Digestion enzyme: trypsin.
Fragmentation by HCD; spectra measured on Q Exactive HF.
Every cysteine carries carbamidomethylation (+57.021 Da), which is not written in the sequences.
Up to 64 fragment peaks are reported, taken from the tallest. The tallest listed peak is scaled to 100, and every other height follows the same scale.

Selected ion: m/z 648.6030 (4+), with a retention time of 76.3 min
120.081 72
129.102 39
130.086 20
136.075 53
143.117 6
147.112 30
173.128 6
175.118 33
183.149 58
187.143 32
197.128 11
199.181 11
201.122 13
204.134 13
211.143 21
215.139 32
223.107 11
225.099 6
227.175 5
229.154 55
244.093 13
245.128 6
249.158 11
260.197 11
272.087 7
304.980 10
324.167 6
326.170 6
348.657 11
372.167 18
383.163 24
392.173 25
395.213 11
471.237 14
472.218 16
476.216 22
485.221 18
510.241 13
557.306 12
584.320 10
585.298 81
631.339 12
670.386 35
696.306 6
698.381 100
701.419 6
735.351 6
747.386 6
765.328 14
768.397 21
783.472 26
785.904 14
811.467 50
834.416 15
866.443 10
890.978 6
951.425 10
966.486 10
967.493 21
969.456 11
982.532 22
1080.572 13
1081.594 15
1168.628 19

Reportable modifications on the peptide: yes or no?
Yes, this peptide carries deamidation on N10.

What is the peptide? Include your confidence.
1) RDEALILPIN(deam)SSLSVTLHQDQLK (strong)

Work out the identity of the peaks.
129.102 y1-18; 130.086 y1-17; 147.112 y1; 260.197 y2; 326.170 int(PIN(deam)); 383.163 b3-18; 472.218 b4; 557.306 a5; 585.298 b5; 631.339 y5; 670.386 a6; 698.381 b6; 747.386 b14-17^2; 768.397 y6; 783.472 a7; 785.904 y14^2; 811.467 b7; 890.978 y16^2; 982.532 y8; 1081.594 y9; 1168.628 y10